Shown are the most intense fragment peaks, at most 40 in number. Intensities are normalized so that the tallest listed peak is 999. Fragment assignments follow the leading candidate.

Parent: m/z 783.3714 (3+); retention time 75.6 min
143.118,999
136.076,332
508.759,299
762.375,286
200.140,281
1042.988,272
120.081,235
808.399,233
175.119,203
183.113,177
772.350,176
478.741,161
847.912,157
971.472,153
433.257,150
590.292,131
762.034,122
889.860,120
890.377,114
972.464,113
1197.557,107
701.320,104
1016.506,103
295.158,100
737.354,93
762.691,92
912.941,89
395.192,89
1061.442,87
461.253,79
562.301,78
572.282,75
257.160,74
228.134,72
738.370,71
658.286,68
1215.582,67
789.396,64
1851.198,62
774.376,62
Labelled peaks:
120.081: imm F
136.076: imm Y
175.119: y1
295.158: y4++
395.192: y6++
508.759: y8++
572.282: y4-NH3
658.286: b12-NH3++
701.320: y5-NH3
772.350: y6-NH3
789.396: y6
1016.506: y8
Leading candidate: GKSGFEFAYVMDNLAEERER, 0.60

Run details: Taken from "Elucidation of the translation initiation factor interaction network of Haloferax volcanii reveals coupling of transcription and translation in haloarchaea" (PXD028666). Taxon: Haloferax volcanii. Nickel-chelating Sepharose affinity eluates dialyzed, trypsin digested, C18 desalted; nanoLC on 50 cm C18 column, Orbitrap Velos Pro, data-dependent CID or HCD MS/MS; Proteome Discoverer SEQUEST search. Sample conditions: material: cytoplasmic extract, nickel affinity eluate; extract: His6-tag co-affinity isolation, tryptic digest. The protein sample was treated with trypsin for digestion. Instrument: LTQ Orbitrap Velos; fragmentation: HCD.